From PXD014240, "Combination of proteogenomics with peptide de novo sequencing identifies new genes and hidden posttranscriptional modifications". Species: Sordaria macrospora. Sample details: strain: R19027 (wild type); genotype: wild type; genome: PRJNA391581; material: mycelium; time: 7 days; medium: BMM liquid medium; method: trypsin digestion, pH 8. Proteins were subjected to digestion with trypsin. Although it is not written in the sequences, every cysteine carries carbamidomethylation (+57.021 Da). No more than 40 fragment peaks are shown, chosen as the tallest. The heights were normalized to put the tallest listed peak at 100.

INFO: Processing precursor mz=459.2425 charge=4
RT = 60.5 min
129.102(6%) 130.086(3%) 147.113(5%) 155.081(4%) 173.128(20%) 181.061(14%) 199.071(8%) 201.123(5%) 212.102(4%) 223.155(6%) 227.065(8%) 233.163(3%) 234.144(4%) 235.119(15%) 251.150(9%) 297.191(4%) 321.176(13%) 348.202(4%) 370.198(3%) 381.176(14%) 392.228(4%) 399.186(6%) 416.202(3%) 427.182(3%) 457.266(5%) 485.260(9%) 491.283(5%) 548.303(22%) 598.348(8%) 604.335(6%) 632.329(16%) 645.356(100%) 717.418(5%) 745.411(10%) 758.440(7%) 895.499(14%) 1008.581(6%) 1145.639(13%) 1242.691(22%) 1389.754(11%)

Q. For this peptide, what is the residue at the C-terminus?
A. Lysine (K).

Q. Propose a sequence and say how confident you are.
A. {"EDSIFPHIHLPGGISSK": 0.99}

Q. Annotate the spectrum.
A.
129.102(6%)[y1-H2O+] 130.086(3%)[y1-NH3+] 147.113(5%)[y1+] 155.081(4%)[internal-PG] 173.128(20%)[internal-SI-CO] 181.061(14%)[?] 199.071(8%)[?] 201.123(5%)[internal-SI] 212.102(4%)[internal-PGG] 223.155(6%)[internal-HI-CO] 227.065(8%)[b2-H2O+] 233.163(3%)[?] 234.144(4%)[y2+] 235.119(15%)[internal-PH] 251.150(9%)[internal-HI] 297.191(4%)[?] 321.176(13%)[y3+] 348.202(4%)[internal-PHI] 370.198(3%)[?] 381.176(14%)[?] 392.228(4%)[?] 399.186(6%)[?] 416.202(3%)[?] 427.182(3%)[b4-H2O+] 457.266(5%)[?] 485.260(9%)[internal-PHIH] 491.283(5%)[y5+] 548.303(22%)[y6+] 598.348(8%)[internal-PHIHL] 604.335(6%)[?] 632.329(16%)[?] 645.356(100%)[y7+] 717.418(5%)[?] 745.411(10%)[?] 758.440(7%)[y8+] 895.499(14%)[y9+] 1008.581(6%)[y10+] 1145.639(13%)[y11+] 1242.691(22%)[y12+] 1389.754(11%)[y13+]

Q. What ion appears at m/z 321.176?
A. At m/z 321.176: y3+, corresponding to the last 3 residues (SSK), charge 1+.

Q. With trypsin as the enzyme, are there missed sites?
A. No missed sites.

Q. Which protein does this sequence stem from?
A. DNA ligase (SMACR_00082, A0A8S8ZKB7), residues 756 to 772.